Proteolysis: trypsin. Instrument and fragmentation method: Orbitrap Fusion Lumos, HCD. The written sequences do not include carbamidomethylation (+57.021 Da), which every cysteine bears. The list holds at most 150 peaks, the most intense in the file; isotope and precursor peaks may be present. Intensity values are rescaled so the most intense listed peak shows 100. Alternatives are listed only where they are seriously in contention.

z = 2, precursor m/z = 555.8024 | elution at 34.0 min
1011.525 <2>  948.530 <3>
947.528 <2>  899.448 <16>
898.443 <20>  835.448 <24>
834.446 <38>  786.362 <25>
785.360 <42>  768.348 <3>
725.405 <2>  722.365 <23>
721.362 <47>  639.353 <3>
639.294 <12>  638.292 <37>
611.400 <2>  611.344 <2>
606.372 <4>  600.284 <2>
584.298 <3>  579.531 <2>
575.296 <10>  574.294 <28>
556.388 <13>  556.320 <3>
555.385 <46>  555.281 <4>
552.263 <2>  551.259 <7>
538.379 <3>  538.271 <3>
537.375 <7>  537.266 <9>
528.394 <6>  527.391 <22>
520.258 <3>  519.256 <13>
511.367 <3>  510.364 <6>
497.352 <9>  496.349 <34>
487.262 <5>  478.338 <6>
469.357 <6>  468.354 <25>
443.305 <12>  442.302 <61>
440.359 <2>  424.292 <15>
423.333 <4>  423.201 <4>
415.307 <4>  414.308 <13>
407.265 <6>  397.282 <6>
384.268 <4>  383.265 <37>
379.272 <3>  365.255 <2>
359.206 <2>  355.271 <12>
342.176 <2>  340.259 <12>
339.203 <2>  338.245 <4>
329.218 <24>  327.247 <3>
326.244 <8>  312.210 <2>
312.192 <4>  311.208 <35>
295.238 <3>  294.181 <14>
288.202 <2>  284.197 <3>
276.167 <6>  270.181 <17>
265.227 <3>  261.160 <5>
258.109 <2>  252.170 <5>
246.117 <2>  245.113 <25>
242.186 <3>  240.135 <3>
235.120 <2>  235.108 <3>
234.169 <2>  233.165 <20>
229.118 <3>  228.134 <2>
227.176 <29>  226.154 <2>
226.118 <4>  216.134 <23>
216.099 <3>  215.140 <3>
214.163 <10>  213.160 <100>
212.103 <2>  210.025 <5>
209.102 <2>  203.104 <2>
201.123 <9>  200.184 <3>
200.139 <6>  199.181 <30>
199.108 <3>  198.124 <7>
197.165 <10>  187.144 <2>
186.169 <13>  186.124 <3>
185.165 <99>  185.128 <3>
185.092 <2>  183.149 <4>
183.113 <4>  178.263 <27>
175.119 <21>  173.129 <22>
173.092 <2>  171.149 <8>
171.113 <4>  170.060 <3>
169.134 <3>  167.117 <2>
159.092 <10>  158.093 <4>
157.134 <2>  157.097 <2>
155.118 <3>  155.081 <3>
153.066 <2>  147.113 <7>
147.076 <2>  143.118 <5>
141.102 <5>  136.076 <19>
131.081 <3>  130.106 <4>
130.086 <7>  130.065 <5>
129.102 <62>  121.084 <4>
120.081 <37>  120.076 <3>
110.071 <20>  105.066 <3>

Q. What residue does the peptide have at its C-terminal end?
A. R = arginine.

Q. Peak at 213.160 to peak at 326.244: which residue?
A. Gap: 113.084 | Match: leucine or isoleucine (L/I) | Residue mass: 113.084

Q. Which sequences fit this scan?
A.
1. VLIFSQM(ox)TR: very strong, 99%

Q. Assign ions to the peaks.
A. 120.081 = Imm-F; 121.084 = Imm-F M+1; 158.093 = y1-NH3; 175.119 = y1; 185.165 = a2; 186.169 = a2 M+1; 213.160 = b2; 214.163 = b2 M+1; 276.167 = y2; 326.244 = b3; 327.247 = b3 M+1; 359.206 = y3-CH4SO; 423.201 = y3; 487.262 = y4-CH4SO; 551.259 = y4; 552.263 = y4 M+1; 574.294 = y5-CH4SO; 575.296 = y5-CH4SO M+1; 638.292 = y5; 639.294 = y5 M+1; 721.362 = y6-CH4SO; 722.365 = y6-CH4SO M+1; 785.360 = y6; 786.362 = y6 M+1; 834.446 = y7-CH4SO; 835.448 = y7-CH4SO M+1; 898.443 = y7; 899.448 = y7 M+1; 947.528 = y8-CH4SO; 1011.525 = y8

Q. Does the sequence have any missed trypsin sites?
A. Zero missed sites.

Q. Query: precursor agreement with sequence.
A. By calculation the m/z is 555.8024, which means an error of -0.1 ppm.

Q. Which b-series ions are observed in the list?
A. b2 and b3.